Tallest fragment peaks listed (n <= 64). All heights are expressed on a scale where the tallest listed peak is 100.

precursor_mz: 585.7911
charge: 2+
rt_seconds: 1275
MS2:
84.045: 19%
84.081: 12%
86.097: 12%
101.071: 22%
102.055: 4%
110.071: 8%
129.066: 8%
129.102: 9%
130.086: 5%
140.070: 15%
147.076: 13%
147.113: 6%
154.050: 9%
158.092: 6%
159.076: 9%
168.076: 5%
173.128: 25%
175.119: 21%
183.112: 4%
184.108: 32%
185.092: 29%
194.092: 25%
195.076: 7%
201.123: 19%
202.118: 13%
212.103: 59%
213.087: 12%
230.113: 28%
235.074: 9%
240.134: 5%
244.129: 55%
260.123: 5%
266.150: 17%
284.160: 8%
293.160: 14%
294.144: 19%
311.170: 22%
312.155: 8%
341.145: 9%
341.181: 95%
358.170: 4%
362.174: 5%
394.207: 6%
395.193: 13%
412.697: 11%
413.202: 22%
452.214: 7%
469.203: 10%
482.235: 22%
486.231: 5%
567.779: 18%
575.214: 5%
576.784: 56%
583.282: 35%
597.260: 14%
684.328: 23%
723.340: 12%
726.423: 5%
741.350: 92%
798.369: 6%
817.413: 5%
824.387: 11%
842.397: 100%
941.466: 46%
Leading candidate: QTVTGTTSGYR 0.99
Calculated monoisotopic mass: 1169.5677 Da; Precursor error: -0.0 ppm; Explained intensity: 57%; Backbone bonds with an ion: 7 of 10
Assigned peaks: imm(Q-NH3) at 84.045 | a1 at 101.071 | y1-NH3 at 158.092 | int. TG at 159.076 | int. TV-CO at 173.128 | y1 at 175.119 | int. TV-H2O at 183.112 | int. TV at 201.123 | a2 at 202.118 | b2-H2O at 212.103 | b2-NH3 at 213.087 | b2 at 230.113 | int. TGT at 260.123 | b3-H2O at 311.170 | b3-NH3 at 312.155 | y7-H2O²⁺ at 362.174 | y8-H2O²⁺ at 412.697 | b4-NH3 at 413.202 | y4 at 482.235 | precursor-H2O²⁺ at 576.784 | y5 at 583.282 | y6 at 684.328 | y7-H2O at 723.340 | y7 at 741.350 | y8-H2O at 824.387 | y8 at 842.397 | y9 at 941.466

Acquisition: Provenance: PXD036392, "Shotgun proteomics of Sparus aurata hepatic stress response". The sample comes from Sparus aurata. The protease used was trypsin. Measurements were performed with Q Exactive as the instrument.